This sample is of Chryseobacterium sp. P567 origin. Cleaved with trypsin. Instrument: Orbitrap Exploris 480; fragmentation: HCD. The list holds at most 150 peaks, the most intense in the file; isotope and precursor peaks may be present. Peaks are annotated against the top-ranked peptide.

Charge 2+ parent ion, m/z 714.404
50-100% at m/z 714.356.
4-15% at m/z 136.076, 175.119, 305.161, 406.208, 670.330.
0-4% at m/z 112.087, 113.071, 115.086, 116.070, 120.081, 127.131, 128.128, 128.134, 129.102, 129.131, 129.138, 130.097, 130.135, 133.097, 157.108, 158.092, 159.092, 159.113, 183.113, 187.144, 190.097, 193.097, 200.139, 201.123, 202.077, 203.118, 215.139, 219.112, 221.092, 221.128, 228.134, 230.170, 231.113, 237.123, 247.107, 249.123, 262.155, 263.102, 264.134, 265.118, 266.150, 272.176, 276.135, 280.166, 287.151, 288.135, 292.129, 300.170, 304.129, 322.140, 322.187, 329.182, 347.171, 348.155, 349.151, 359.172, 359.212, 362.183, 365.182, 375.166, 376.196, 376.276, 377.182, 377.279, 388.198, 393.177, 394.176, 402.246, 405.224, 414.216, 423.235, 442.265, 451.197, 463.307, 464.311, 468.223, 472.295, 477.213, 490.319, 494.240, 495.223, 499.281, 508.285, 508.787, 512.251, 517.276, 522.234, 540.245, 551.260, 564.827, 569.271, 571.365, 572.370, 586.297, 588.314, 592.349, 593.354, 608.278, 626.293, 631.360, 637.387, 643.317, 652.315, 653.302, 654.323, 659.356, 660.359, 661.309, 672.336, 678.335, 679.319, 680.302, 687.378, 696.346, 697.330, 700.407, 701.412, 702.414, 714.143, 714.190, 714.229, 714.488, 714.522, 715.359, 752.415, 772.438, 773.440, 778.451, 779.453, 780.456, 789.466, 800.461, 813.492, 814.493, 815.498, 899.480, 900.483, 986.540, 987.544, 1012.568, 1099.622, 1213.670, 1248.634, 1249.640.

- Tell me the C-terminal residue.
  R (arginine).

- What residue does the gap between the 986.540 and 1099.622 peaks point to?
  That is a gap of 113.082, so it matches leucine or isoleucine (L/I) (residue mass 113.084).

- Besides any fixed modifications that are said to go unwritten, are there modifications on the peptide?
  Modifications to report: none.

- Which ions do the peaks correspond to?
  y1 175.119 | y3 402.246 | y4 517.276 | y5 588.314 | y6 687.378 | y7 800.461 | y8 986.540 | y9 1099.622 | y10 1213.670 | b2 215.139 | b3 329.182 | b4 442.265 | y1-18 157.108 | y1-17 158.092 | a2 187.144 | int. NLW 414.216 | immonium R-17 112.087 | immonium W 159.092 | reporter 127.131 | reporter 128.128 | reporter 128.134 | reporter 129.131 | reporter 129.138 | reporter 130.135 | y8+i 987.544

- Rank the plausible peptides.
  TLNLWIVADNLR
Certainty: high, 99%

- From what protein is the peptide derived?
  Aspartate-semialdehyde dehydrogenase (asd, A0AAD0YXN7, Chryseobacterium indologenes), residues 299 to 310 (not unique: other genes encoding it, 1).